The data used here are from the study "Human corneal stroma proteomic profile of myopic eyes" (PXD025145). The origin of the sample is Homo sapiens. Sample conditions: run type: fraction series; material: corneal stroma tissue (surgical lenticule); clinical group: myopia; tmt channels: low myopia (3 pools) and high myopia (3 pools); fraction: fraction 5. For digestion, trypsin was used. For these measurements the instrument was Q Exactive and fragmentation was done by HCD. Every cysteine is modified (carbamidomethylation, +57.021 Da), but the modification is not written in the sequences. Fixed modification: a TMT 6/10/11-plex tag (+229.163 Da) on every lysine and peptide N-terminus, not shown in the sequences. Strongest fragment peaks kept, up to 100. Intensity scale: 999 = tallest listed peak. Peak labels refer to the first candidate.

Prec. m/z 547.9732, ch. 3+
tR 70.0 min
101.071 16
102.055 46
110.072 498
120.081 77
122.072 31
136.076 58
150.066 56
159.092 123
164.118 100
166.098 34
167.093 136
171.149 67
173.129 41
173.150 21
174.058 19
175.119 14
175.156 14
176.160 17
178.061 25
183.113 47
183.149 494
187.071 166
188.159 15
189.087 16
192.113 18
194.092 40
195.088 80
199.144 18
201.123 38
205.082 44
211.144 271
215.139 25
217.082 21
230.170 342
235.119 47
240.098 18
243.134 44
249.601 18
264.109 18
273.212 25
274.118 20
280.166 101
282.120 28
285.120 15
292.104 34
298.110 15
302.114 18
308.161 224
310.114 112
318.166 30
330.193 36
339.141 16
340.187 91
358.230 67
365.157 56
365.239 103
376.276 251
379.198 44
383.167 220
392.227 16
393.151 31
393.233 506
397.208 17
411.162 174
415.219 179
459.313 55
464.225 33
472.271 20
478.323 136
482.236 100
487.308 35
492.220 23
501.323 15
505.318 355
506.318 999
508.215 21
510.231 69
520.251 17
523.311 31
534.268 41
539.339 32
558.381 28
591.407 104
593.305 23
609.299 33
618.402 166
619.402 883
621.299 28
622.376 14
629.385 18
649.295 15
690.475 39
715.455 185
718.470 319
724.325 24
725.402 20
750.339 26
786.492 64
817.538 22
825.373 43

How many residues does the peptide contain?
Peptide length = 13 residues.

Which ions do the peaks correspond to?
102.055: Imm-E; 110.072: Imm-H; 136.076: Imm-Y; 167.093: int(GH-CO); 171.149: int(VV-CO); 173.129: int(VT-CO); 183.113: int(VT-H2O); 183.149: int(PL-CO); 187.071: y2-H2O; 189.087: int(TD-CO); 195.088: int(GH); 199.144: int(VV); 201.123: int(VT); 205.082: y2; 211.144: int(PL); 215.139: int(LE-CO); 217.082: int(TD); 230.170: whole tag; 235.119: int(HP); 243.134: int(LE); 310.114: int(DGH); 318.166: y3; 340.187: int(PLE); 365.239: a1; 393.233: b1; 397.208: y4-H2O; 411.162: int(TDGH); 415.219: y4; 478.323: a2; 506.318: b2; 534.268: y5-H2O; 591.407: a3; 609.299: y6; 619.402: b3; 690.475: a4; 718.470: b4; 724.325: y7; 817.538: b5; 825.373: y8

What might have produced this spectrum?
YLIVVTDGHPLEG (confidence 99%)

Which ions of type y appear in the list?
y2, y3, y4, y6, y7 and y8.